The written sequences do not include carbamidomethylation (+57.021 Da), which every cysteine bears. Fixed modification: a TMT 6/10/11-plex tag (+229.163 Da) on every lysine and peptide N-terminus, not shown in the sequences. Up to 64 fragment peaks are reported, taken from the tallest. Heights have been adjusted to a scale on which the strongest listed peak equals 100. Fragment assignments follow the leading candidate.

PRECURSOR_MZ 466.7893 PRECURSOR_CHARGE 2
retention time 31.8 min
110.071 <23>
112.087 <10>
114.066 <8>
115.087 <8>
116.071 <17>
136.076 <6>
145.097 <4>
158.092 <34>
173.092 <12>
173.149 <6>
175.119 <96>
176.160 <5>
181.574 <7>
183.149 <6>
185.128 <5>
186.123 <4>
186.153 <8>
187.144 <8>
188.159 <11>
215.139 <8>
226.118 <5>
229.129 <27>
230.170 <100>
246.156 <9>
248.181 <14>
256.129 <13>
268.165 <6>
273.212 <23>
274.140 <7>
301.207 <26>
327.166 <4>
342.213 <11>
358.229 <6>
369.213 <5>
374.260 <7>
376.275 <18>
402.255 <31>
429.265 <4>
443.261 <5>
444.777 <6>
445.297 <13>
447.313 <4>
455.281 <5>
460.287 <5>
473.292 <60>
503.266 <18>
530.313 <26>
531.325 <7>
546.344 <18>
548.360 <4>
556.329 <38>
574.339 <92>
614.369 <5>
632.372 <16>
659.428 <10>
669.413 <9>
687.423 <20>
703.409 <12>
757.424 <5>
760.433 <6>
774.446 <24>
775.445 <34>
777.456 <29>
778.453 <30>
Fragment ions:
  175.119 y1 +R
  246.156 y2 +A
  460.287 y4 +TL
  531.325 y5 +A
  632.372 y6 +T
  301.207 b1 +A
  402.255 b2 +T
  473.292 b3 +A
  574.339 b4 +T
  687.423 b5 +L
  158.092 y1-NH3
  229.129 y2-NH3
  342.213 y3-NH3
  443.261 y4-NH3
  455.281 b3-H2O
  556.329 b4-H2O
  669.413 b5-H2O
  273.212 a1
  374.260 a2
  445.297 a3
  546.344 a4
  659.428 a5
  145.097 internal TA-CO
  173.092 internal TA
  185.128 internal LA
  187.144 internal TL-CO
  215.139 internal TL
  256.129 internal TAT-H2O
  274.140 internal TAT
  112.087 imm(R-NH3)
  230.170 tag ion
Call: ATATLAR
Est. probability: 99%
Mods: only the fixed ones
Elemental formula: C37[13C]4H74N11[15N]O12
Matched intensity: 66%
Protein match: Branched-chain-amino-acid aminotransferase (Bcat1, Q8CBC8)
Species: Mus musculus
Observed mass: 931.564 Da

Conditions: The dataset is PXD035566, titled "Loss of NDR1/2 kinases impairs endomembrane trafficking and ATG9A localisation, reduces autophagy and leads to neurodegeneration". The sample originates from Mus musculus. Recorded for this sample: strain: C57BL/6J background; material: hippocampus; time: postnatal day 20; extract: total proteome (phospho-enrichment flow-through), high-pH reversed-phase fraction; tmt mix: 5 control and 5 Ndr1/2 double knockout hippocampi; fraction: high-pH fraction 4. The digesting enzyme was trypsin. The mass spectrometer used was Orbitrap Eclipse, with HCD as the fragmentation method.